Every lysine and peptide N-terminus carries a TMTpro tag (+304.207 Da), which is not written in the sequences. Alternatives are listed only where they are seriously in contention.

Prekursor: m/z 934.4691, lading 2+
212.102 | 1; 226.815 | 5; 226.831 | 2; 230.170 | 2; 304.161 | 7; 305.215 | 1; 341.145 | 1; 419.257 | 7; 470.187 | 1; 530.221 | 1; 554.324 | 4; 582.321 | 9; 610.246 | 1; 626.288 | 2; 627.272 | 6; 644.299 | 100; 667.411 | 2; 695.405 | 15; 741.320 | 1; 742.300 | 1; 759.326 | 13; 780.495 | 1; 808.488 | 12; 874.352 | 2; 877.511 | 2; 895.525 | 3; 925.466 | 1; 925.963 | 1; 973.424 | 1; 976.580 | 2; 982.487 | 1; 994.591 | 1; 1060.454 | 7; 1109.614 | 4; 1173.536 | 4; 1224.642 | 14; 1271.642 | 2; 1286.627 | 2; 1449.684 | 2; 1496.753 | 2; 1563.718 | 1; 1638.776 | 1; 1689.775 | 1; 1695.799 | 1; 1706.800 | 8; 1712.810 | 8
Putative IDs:
  NYLISVDDPNEER	near certain
PTMs: only the fixed ones
Mass error: -2.5 ppm
Explained intensity: 86%
From protein: Phospholipase D family protein (Bd1516, Q6MMV7)
Protein positions: 186-198
Residues the ladder does not order: P9-E11, E12-R13
Fragment matches:
- y2, 304.161
- y5, 644.299
- y6, 759.326
- y7, 874.352
- y8, 973.424
- y9, 1060.454
- y10, 1173.536
- y11, 1286.627
- y12, 1449.684
- b1, 419.257
- b2, 582.321
- b3, 695.405
- b4, 808.488
- b5, 895.525
- b6, 994.591
- b7, 1109.614
- b8, 1224.642
- y4-NH3, 530.221
- y5-H2O, 626.288
- y5-NH3, 627.272
- y6-H2O, 741.320
- y6-NH3, 742.300
- b5-H2O, 877.511
- b6-H2O, 976.580
- a2, 554.324
- a3, 667.411
- a4, 780.495
- prec-H2O++, 925.466
- prec-NH3++, 925.963
- internal PN, 212.102
- internal PNE, 341.145
- internal PNEE, 470.187
- intact tag, 305.215

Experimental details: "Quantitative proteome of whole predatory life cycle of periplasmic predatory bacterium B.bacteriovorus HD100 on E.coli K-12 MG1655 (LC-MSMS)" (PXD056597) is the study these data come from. Source organism: Bdellovibrio bacteriovorus HD100. Experimental condition: strain: HD100 and K-12 MG1655; material: cell pellet; genotype: wild type; medium: Ca/HEPES buffer. Enzymatic digestion was performed using trypsin. Mass spectrometer: Orbitrap Fusion Lumos.